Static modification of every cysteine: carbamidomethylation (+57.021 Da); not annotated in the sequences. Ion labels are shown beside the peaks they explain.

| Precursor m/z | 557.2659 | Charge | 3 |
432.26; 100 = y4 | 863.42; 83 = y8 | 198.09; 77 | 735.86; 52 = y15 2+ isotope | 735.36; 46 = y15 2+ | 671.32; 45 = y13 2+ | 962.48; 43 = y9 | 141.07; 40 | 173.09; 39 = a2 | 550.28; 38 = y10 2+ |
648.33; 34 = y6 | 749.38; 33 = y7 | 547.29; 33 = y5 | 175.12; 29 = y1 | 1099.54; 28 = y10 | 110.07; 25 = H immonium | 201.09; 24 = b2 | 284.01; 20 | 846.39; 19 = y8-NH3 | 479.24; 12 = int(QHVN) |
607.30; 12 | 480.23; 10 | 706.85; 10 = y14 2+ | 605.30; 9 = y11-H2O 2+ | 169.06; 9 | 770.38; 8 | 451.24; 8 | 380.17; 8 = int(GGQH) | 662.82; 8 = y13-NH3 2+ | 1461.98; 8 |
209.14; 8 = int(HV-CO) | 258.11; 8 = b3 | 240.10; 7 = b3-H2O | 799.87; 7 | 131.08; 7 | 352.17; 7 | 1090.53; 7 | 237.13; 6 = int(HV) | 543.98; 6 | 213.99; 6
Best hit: [+42.0106]-ASGAGGQHVNTTDSAVR (high)
Modifications: acetylation on the N-terminus | Theoretical neutral mass: 1668.7816 Da | Mass error: -3.4 ppm | Intensity explained: 76% | Cleavages seen: 11 of 16 | Protein: Peptide chain release factor 1-like, mitochondrial (MTRF1L, Q9UGC7) | Location: 246-262 | Organism: Homo sapiens | Neutral mass: 1668.776 Da | Stretches of unproven order: A1-S2, G5-Q7, S14-V16

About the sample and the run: Biological source: Homo sapiens. Digestion enzyme: trypsin. The experiment used HCD for fragmentation.